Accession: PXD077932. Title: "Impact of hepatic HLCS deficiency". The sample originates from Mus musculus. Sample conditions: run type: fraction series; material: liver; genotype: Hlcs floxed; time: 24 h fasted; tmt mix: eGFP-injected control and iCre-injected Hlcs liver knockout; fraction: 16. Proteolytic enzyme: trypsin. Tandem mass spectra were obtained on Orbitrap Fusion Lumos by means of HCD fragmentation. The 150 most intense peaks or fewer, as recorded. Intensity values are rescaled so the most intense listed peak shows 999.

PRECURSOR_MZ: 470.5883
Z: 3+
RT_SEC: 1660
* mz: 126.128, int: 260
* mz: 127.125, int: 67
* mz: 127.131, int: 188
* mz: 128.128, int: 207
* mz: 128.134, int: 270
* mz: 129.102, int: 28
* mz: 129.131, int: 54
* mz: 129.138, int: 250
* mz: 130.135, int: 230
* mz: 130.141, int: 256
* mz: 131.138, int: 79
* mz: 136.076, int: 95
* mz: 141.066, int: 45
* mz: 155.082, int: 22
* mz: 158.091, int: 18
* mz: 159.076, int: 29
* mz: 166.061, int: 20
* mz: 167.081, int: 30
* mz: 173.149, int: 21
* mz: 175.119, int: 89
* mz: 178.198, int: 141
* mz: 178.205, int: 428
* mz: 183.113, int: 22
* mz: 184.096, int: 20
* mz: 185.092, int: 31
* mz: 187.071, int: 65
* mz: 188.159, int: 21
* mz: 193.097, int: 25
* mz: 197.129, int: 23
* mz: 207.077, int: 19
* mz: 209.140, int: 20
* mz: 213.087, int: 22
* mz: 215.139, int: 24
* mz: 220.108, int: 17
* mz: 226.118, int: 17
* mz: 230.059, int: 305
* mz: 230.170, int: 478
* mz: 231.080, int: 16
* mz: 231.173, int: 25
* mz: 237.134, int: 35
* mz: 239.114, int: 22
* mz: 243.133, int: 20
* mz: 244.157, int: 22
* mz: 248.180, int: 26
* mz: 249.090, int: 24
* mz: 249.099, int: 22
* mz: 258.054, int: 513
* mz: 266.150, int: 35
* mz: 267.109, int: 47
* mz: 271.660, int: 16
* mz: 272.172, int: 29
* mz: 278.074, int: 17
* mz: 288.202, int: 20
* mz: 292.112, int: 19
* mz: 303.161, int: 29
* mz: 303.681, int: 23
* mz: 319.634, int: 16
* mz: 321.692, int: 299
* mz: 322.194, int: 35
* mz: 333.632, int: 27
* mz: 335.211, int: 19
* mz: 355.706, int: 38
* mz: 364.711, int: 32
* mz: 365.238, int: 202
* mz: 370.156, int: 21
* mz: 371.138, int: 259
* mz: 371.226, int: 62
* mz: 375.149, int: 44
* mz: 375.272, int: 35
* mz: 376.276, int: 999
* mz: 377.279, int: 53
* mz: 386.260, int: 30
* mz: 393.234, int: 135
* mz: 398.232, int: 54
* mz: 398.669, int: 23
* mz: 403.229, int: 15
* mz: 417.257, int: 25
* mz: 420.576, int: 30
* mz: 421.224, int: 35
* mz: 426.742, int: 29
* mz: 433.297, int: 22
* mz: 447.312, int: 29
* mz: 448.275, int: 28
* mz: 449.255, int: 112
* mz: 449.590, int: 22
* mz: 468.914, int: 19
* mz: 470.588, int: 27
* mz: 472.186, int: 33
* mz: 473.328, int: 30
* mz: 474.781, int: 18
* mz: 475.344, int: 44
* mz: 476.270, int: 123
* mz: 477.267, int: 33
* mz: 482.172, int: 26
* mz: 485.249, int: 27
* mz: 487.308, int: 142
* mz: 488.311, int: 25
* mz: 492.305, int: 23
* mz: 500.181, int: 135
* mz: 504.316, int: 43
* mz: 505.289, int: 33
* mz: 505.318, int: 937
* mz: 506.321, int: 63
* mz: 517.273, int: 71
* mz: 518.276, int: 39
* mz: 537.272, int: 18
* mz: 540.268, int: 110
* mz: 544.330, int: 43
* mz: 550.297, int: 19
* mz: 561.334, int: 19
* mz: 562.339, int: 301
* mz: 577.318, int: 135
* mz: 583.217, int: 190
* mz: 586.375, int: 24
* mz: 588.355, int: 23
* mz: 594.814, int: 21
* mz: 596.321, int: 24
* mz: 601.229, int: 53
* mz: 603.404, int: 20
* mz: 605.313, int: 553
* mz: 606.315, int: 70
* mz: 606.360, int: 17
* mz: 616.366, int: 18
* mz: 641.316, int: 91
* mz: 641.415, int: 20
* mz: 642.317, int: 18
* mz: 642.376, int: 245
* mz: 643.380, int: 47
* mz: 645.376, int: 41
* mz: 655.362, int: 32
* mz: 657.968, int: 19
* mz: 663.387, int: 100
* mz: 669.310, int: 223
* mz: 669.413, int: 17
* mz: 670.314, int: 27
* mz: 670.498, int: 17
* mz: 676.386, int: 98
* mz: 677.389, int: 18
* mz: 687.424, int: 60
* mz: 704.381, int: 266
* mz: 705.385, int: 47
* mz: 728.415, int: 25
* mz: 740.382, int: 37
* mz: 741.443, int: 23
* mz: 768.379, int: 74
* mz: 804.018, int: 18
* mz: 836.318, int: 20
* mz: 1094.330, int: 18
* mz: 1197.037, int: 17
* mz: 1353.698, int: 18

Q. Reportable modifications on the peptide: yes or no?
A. Yes, namely a TMT 6/10/11-plex tag on the N-terminus, oxidation on M2 and a TMT 6/10/11-plex tag on K7.

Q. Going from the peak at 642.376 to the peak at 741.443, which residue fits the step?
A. The separation is 99.067, consistent with valine (V) at residue mass 99.068.

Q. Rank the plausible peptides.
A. (+229.16)-YM(+15.99)EVHEK(+229.16) 99%

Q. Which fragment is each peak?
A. y1 = 376.276; y2 = 505.318; y3 = 642.376; y3++ = 321.692; y4 = 741.443; y4++ = 371.226; b1 = 393.234; b2 = 540.268; b3 = 669.310; b4 = 768.379; y2-H2O = 487.308; y2-H2O++ = 244.157; y5-H2O++ = 426.742; b2-CH4SO = 476.270; b3-CH4SO = 605.313; b4-CH4SO = 704.381; a1 = 365.238; a3 = 641.316; a4 = 740.382; parent-CH4SO+++ = 449.255; parent+++ = 470.588; Y immonium = 136.076; intact tag = 230.170; tag reporter = 126.128; tag reporter = 127.125; tag reporter = 127.131; tag reporter = 128.128; tag reporter = 128.134; tag reporter = 129.131; tag reporter = 129.138; tag reporter = 130.135; tag reporter = 130.141; tag reporter = 131.138; intact tag isotope = 231.173; y3++ isotope = 322.194; y1 isotope = 377.279; parent-CH4SO+++ isotope = 449.590; y2-H2O isotope = 488.311; y2 isotope = 506.321; b3-CH4SO isotope = 606.315; a3 isotope = 642.317; y3 isotope = 643.380; b3 isotope = 670.314; b4-CH4SO isotope = 705.385

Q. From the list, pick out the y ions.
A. y1, y2, y3 and y4.

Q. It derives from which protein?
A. Tyrosine-protein phosphatase non-receptor type 23 (Ptpn23, Q6PB44), residues 503 to 509.